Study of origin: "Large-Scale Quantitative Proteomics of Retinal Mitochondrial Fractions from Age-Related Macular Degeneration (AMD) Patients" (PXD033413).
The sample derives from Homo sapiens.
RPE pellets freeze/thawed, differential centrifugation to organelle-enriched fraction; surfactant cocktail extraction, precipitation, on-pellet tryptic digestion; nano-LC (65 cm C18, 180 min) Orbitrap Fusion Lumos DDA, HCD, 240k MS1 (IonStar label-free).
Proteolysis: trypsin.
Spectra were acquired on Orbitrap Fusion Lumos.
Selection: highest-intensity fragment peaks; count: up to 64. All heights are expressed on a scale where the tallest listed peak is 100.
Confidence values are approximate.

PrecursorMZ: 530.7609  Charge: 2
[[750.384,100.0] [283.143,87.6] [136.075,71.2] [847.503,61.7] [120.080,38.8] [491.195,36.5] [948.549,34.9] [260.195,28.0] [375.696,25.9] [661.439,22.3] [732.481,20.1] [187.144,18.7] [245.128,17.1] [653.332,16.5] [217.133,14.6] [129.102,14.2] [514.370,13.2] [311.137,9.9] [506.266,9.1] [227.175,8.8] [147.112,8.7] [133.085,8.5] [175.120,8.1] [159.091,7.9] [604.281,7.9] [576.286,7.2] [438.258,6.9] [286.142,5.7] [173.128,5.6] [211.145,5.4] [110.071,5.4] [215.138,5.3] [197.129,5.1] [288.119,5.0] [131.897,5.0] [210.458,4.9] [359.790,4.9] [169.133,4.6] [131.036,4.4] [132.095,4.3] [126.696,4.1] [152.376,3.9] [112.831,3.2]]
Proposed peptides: {"YFPFMDLK": 0.99}
PTMs: none; Calculated monoisotopic mass: 1059.5099 Da; Precursor error: -2.5 ppm; Bonds covered: 5 of 7; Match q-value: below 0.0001; Protein's organism: Homo sapiens
Interpreted peaks: 120.080 [immonium F], 129.102 [y1-H2O], 136.075 [immonium Y], 147.112 [y1], 217.133 [FP-CO internal], 245.128 [FP internal], 260.195 [y2], 283.143 [a2], 311.137 [b2], 375.696 [y6^2], 491.195 [PFMD internal], 506.266 [y4], 604.281 [PFMDL internal], 653.332 [y5], 750.384 [y6]